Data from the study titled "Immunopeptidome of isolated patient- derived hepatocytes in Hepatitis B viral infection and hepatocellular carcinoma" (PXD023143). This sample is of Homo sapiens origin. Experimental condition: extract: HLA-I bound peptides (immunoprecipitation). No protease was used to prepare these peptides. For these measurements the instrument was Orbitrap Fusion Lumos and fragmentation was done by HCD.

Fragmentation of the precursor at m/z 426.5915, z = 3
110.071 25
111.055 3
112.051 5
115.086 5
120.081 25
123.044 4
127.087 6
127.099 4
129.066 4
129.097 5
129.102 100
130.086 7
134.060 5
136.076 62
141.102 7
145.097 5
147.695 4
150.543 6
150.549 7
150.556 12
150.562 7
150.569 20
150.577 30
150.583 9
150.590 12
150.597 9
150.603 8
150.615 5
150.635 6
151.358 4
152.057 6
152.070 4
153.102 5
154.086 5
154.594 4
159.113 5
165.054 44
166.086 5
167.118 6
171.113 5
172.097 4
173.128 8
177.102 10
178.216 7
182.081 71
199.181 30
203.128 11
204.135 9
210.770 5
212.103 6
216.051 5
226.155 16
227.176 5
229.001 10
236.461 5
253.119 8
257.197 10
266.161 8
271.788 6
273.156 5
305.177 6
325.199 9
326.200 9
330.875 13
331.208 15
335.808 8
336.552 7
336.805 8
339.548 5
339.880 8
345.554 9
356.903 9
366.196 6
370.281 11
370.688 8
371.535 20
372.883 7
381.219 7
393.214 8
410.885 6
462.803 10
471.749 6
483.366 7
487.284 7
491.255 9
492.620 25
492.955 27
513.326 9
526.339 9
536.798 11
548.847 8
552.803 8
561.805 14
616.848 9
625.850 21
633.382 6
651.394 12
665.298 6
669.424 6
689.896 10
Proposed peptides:
* KKILQKGQTAY (99%)
Molecular formula: C58H100N16O16; Intensity explained: 26%; Bond coverage: 6 of 10; Order not shown by the fragments: Q5-Q8
Assigned peaks: 129.102 is b2^2+ | 182.081 is y1 | 136.076 is immonium Y | 370.281 is b3 | 257.197 is b2 | 462.803 is b8^2+ | 513.326 is b9^2+ | 253.119 is y2 | 548.847 is b10^2+ | 483.366 is b4